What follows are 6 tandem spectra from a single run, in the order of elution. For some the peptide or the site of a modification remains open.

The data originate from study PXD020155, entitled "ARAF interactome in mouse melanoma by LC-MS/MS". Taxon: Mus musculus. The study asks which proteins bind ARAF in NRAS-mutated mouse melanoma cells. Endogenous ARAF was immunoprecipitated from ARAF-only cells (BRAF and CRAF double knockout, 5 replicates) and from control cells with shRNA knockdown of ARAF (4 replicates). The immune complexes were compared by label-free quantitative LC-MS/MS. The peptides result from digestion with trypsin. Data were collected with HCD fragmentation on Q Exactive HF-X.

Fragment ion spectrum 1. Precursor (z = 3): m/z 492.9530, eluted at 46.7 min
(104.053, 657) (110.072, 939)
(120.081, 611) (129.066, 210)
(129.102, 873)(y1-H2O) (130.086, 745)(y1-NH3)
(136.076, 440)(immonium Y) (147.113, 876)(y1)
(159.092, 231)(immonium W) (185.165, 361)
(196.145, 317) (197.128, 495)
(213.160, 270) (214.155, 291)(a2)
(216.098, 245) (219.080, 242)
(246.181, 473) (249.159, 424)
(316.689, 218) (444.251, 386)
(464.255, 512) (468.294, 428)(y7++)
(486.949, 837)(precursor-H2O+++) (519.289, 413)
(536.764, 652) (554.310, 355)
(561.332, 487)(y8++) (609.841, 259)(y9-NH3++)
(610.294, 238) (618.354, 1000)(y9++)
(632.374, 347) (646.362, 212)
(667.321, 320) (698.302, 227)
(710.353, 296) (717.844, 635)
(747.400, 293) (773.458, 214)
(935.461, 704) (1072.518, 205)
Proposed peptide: QINWTVLYRRK, 0.90
Calculated monoisotopic mass: 1475.8361 Da; Precursor mass error: +0.7 ppm; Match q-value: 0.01

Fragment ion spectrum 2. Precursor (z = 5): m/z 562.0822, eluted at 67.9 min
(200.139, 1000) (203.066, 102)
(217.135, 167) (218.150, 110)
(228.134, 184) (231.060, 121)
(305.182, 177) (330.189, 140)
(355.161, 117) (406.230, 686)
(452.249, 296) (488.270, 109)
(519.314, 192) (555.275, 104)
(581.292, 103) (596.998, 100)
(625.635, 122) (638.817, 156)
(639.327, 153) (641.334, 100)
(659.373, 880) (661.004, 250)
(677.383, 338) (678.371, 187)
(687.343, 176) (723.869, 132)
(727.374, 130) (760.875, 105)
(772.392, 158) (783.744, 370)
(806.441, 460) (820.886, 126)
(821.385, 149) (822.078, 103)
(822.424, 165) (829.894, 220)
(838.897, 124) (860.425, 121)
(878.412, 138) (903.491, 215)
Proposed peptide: unidentified

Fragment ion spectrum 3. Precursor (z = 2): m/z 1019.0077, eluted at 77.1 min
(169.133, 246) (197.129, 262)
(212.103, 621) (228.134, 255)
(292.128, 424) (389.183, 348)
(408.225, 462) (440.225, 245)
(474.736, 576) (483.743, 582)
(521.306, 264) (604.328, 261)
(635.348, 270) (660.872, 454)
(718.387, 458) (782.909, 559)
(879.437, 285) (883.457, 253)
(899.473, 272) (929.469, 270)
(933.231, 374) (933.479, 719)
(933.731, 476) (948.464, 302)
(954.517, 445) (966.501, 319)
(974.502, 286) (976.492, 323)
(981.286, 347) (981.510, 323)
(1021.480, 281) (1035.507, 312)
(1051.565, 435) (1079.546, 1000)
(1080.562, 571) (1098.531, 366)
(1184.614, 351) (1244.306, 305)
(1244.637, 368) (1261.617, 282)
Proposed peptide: unassigned

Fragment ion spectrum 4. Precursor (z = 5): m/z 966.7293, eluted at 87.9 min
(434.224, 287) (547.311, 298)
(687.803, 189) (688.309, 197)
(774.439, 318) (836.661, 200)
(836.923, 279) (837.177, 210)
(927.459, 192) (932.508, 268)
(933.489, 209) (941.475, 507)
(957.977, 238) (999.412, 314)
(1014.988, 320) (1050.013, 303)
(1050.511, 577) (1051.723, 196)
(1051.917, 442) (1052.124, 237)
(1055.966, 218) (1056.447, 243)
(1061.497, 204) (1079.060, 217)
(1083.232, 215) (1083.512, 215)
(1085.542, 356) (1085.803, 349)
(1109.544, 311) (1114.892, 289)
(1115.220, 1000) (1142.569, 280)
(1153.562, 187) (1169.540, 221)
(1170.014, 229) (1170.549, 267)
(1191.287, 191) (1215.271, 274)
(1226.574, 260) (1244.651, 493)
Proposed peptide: no confident match

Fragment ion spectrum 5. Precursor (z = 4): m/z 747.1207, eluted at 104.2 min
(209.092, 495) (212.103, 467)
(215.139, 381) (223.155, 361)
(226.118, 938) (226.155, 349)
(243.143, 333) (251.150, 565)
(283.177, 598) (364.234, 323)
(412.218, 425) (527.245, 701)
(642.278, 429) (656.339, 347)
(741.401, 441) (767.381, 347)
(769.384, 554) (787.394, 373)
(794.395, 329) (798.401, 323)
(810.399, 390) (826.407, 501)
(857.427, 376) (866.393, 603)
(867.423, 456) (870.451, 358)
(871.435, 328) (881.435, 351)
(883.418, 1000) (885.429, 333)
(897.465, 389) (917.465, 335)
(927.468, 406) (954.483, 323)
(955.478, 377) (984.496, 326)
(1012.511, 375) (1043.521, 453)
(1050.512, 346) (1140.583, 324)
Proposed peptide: not identified

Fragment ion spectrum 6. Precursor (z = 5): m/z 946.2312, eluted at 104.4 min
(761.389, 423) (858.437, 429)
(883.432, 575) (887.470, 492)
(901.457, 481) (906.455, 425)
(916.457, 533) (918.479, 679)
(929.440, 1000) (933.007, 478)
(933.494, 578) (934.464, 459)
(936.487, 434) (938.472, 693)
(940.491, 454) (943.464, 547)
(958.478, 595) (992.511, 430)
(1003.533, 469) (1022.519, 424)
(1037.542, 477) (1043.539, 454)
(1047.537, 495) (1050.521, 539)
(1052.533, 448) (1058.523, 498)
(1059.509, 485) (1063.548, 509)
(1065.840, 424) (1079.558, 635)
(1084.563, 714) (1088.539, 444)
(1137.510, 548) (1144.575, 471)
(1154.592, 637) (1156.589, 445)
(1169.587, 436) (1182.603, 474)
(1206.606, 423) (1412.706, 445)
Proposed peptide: unassigned